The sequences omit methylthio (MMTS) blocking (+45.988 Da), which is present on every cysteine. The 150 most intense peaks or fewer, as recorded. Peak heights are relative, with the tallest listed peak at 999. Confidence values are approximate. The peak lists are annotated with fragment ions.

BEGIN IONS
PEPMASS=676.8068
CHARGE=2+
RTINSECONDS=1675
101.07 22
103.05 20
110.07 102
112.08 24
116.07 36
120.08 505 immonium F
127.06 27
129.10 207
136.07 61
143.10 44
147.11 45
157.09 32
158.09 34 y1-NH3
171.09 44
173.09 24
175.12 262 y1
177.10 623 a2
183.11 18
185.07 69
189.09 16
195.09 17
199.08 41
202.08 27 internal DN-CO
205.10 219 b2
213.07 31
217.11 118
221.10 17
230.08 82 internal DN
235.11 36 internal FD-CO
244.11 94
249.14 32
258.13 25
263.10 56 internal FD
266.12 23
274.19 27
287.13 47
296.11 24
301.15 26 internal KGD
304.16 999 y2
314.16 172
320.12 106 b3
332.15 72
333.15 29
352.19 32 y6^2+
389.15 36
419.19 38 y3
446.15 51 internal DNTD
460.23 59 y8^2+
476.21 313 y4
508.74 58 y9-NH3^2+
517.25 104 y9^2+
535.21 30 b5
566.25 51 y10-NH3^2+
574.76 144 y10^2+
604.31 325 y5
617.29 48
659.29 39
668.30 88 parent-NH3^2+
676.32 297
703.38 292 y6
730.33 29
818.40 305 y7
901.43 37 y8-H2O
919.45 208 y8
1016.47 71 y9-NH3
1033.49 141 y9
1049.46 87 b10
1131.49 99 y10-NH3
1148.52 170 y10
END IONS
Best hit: GFDNTDVKGDER
How sure: 99%
Modifications: none; Precursor mass error: -1.0 ppm; Backbone bonds with an ion: 10 of 11; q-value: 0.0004; Species: Campylobacter jejuni; Neutral mass: 1351.599 Da

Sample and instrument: The material is from Campylobacter jejuni subsp. jejuni 81116. Experimental condition: strain: 81116; genome: CP000814; material: cells; extract: periplasmic proteins (osmotic shock, TCA precipitation); medium: BHI with 5% fetal bovine serum; time: 16-18 h; setting: microaerobic, 37 °C. Proteins were proteolysed with trypsin. Measurements were performed with Q Exactive as the instrument.